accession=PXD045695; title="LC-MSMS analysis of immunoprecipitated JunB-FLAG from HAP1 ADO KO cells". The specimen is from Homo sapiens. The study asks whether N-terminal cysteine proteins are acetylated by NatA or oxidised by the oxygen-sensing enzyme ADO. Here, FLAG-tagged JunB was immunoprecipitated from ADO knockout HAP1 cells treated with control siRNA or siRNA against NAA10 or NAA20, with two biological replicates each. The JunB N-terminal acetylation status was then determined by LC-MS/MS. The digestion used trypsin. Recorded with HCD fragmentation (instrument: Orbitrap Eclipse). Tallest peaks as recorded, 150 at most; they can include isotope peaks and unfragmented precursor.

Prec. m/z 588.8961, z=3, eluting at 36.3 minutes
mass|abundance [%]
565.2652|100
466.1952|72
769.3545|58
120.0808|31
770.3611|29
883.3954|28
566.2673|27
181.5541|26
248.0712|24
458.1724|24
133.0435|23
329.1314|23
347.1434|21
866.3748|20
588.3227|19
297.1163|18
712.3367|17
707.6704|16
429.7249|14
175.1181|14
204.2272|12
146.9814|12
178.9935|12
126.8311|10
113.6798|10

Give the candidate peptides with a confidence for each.
C(cam)SVC(cam)SC(cam)QNGFVMC(cam)R - 0.99

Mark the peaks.
120.0808 (imm F), 133.0435 (a1), 175.1181 (y1), 248.0712 (b2), 329.1314 (b3-18), 347.1434 (b3), 466.1952 (y3), 565.2652 (y4), 566.2673 (y4 isotope), 712.3367 (y5), 769.3545 (y6), 770.3611 (y6 isotope), 866.3748 (y7-17), 883.3954 (y7)

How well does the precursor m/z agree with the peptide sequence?
Referenced to the computed m/z of 588.8963, the error is -0.3 ppm.

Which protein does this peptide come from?
Protein kinase C-binding protein NELL2 (NELL2, Q99435), residues 660 to 673.

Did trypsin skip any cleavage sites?
No site was missed.